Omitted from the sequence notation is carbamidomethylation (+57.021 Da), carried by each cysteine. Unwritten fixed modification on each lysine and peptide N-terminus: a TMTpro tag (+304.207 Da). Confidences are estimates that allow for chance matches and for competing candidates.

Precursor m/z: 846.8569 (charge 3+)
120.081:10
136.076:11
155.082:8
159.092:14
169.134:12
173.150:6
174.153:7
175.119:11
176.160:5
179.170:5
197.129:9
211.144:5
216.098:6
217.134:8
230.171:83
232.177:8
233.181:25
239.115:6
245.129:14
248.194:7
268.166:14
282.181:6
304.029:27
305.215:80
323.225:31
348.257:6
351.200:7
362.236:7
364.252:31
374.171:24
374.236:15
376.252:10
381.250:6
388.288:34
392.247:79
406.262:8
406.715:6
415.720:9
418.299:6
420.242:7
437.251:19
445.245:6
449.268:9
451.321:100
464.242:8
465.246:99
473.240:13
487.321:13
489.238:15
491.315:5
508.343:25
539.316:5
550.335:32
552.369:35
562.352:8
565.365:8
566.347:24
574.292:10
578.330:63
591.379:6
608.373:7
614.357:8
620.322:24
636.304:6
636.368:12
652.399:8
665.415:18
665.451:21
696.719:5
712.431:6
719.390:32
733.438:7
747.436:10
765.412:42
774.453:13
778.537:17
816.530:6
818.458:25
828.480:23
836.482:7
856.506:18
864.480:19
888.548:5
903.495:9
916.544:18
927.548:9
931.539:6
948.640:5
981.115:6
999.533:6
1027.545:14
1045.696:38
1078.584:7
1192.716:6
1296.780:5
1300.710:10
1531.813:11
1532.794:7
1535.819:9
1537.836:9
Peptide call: CIPVETGKPGLLLTK (confidence 99%)
Molecular formula: C97[13C]21H203N21[15N]6O30S
Monoisotopic mass: 2537.5437 Da
Share of listed intensity explained: 35%
Backbone bonds with an ion: 10 of 14
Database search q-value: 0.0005
Organism: Rattus norvegicus
Specificity: one end was not made by the enzyme
Stretches of unproven order: P3-V4, T6-K8, G10-L11
Peak assignments: 268.166 (internal-PGL); 305.215 (tag ion); 381.250 (internal-PGLL); 437.251 (a1); 451.321 (y1); 465.246 (b1); 550.335 (a2); 552.369 (y2); 578.330 (b2); 591.379 (internal-TGK); 665.451 (y3); 747.436 (b8++); 774.453 (b4); 778.537 (y4); 903.495 (b5); 916.544 (internal-PVETGK); 948.640 (y6); 981.115 (y13++); 1045.696 (y7)

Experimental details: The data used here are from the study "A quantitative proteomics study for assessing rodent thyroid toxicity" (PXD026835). Sample: Rattus norvegicus. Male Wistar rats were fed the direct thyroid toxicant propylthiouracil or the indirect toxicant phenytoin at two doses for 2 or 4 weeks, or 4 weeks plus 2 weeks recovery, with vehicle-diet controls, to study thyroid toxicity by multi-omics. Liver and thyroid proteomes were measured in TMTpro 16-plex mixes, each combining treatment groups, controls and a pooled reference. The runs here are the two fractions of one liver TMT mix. Recorded for this sample: strain: Wistar (RjHan:WI), male; material: liver; fraction: 1. The proteins underwent trypsin digestion. Fragmentation was carried out by HCD, with Q Exactive HF as the instrument.